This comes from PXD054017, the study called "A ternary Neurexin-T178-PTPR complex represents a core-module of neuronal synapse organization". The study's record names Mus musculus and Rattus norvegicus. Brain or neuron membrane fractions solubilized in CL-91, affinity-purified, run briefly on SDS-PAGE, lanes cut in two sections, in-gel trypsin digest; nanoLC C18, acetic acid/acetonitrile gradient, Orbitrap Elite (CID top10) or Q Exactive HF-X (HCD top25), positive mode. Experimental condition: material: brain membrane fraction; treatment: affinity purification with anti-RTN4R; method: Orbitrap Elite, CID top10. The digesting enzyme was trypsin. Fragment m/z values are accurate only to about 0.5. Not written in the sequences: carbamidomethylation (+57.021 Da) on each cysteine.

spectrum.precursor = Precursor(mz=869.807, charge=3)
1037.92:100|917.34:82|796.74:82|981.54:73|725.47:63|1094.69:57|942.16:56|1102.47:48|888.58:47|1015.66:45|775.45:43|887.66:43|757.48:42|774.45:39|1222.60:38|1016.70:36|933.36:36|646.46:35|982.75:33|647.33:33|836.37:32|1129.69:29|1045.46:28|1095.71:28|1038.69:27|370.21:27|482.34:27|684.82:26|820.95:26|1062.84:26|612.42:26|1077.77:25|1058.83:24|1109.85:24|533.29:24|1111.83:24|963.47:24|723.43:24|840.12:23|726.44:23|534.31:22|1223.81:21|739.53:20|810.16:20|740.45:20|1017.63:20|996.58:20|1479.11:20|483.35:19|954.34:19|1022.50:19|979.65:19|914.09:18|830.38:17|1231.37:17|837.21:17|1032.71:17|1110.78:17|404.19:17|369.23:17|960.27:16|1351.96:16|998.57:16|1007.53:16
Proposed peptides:
* LQLEQIQQLQQ[+0.9840]QLQLQLEEQK: 25%
* LQLEQIQQLQQQLQ[+0.9840]LQLEEQK: 20%
* LQLEQIQQLQ[+0.9840]QQLQLQLEEQK: 15%
* LQLEQIQQLQQQLQLQ[+0.9840]LEEQK: 10%
The fragments leave the site open.
Fragment assignments, taking the likeliest candidate:
m/z 404.19: y3
m/z 533.29: y4
m/z 646.46: y5
m/z 774.45: y6
m/z 887.66: y7
m/z 1015.66: y8
m/z 757.48: y12++
m/z 942.16: y15++
m/z 1062.84: y17++
m/z 612.42: b5
m/z 725.47: b6
m/z 1094.69: b9
m/z 1222.60: b10
m/z 1351.96: b11
m/z 796.74: b13++
m/z 917.34: b15++
m/z 1037.92: b17++
m/z 1102.47: b18++
m/z 1231.37: b20++
m/z 981.54: b8 or b16++
m/z 998.57: y16++ or y8-NH3
m/z 726.44: b6 isotope
m/z 1016.70: y8 isotope
m/z 1095.71: b9 isotope